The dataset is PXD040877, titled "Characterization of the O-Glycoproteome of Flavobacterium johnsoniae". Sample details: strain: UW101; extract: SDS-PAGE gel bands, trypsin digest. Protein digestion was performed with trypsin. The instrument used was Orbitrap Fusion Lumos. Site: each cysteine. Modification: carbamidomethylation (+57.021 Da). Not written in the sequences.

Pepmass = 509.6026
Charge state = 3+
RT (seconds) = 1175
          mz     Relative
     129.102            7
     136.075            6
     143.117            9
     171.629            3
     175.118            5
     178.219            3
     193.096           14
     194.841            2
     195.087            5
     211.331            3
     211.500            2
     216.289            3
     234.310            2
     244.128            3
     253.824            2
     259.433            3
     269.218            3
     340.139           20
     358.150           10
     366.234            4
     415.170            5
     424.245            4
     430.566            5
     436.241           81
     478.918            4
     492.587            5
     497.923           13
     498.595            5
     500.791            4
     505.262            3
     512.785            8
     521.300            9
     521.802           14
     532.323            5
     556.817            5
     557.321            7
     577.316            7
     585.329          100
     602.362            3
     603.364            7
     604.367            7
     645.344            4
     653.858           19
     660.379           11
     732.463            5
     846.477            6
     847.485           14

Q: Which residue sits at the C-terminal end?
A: Arginine (R).

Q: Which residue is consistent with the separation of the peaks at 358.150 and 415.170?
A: Here the gap is 57.020, a match for glycine (G) with its residue mass of 57.021.

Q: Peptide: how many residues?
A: It contains 13 residues.

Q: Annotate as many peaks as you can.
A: 175.118 = y1+ +R, 660.379 = y5+, 521.300 = y8++ +PQR, 556.817 = y9++ +A, 585.329 = y10++ +G, 653.858 = y11++ +H, 436.241 = y11+++, 358.150 = b3+ +GYH, 415.170 = b4+ +G, 512.785 = y8-NH3++, 645.344 = y11-NH3++, 340.139 = b3-H2O+, 193.096 = a2+, 195.087 = HG internal, 136.075 = Imm-Y

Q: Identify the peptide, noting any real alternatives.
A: GYHGAPQRPYKPR
Probability: 99%